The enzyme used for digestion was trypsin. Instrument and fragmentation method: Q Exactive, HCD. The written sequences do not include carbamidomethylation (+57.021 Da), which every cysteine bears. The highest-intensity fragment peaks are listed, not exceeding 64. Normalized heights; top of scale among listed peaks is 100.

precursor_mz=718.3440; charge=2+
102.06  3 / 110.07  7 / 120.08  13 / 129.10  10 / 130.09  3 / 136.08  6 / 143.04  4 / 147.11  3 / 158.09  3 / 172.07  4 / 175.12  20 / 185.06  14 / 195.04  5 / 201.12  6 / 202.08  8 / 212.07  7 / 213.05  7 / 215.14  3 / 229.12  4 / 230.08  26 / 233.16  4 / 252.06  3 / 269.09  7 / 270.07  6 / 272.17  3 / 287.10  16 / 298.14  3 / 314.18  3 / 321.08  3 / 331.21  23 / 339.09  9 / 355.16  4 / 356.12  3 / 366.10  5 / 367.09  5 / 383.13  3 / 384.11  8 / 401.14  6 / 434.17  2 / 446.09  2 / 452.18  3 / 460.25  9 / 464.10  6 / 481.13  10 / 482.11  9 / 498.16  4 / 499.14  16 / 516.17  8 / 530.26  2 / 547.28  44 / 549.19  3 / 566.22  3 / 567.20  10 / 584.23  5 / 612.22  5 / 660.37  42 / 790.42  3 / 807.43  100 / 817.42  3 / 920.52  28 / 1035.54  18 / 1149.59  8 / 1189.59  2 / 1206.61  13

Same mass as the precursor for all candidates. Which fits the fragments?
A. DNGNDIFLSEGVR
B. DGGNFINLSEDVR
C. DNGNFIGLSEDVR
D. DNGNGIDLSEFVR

A fits best.

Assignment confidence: 0.99
Peak labels:
m/z 175.12: y(1)+
m/z 331.21: y(3)+
m/z 460.25: y(4)+
m/z 547.28: y(5)+
m/z 660.37: y(6)+
m/z 807.43: y(7)+
m/z 920.52: y(8)+
m/z 1035.54: y(9)+
m/z 1149.59: y(10)+
m/z 1206.61: y(11)+
m/z 230.08: b(2)+
m/z 287.10: b(3)+
m/z 401.14: b(4)+
m/z 516.17: b(5)+
m/z 158.09: y(1)-NH3+
m/z 314.18: y(3)-NH3+
m/z 530.26: y(5)-NH3+
m/z 790.42: y(7)-NH3+
m/z 1189.59: y(11)-NH3+
m/z 212.07: b(2)-H2O+
m/z 213.05: b(2)-NH3+
m/z 269.09: b(3)-H2O+
m/z 270.07: b(3)-NH3+
m/z 383.13: b(4)-H2O+
m/z 384.11: b(4)-NH3+
m/z 498.16: b(5)-H2O+
m/z 499.14: b(5)-NH3+
m/z 612.22: b(6)-NH3+
m/z 202.08: a(2)+
m/z 172.07: int. NG
m/z 201.12: int. LS
m/z 229.12: int. DI
m/z 102.06: imm(E)
m/z 120.08: imm(F)